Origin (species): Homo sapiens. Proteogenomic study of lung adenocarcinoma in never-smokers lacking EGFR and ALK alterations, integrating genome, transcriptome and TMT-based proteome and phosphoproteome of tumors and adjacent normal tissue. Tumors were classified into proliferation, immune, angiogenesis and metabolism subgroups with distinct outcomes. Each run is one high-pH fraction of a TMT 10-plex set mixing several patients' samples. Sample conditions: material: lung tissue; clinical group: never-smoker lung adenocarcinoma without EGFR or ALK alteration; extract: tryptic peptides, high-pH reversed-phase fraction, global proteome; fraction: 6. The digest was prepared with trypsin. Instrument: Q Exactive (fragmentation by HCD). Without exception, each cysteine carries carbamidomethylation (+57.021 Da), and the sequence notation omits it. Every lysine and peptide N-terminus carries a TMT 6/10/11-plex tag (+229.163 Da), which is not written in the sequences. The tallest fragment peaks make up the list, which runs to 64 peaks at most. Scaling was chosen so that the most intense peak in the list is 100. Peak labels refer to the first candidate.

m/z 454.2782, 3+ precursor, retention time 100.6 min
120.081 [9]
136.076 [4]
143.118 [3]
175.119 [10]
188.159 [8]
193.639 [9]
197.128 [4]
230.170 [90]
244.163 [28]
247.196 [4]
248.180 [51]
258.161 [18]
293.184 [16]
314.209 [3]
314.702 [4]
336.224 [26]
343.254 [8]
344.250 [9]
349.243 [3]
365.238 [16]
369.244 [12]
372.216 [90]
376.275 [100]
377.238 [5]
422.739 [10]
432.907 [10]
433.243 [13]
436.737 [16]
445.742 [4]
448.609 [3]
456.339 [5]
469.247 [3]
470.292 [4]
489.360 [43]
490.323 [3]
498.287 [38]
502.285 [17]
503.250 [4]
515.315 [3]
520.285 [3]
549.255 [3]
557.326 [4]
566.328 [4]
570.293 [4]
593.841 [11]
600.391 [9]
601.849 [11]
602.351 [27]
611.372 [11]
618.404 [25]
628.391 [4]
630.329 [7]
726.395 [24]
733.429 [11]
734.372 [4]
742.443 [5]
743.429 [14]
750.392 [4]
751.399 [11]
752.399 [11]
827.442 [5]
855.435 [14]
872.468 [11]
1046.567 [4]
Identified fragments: 376.275: y1, 489.360: y2, 618.404: y3, 733.429: y4, 193.639: b1 2+, 515.315: b2, 258.161: b2 2+, 314.702: b3 2+, 743.429: b4, 372.216: b4 2+, 872.468: b5, 436.737: b5 2+, 600.391: y3-H2O, 498.287: b2-NH3, 611.372: b3-NH3, 726.395: b4-NH3, 855.435: b5-NH3, 230.170: whole tag
First choice: RELDELK, probability 85% / something unlisted, probability 15%
Modifications: only the fixed ones
Chemical formula: C54[13C]8H107N13[15N]2O18
Cleavages seen: 6 of 6
Observed mass: 1359.813 Da
Order taken from the database: none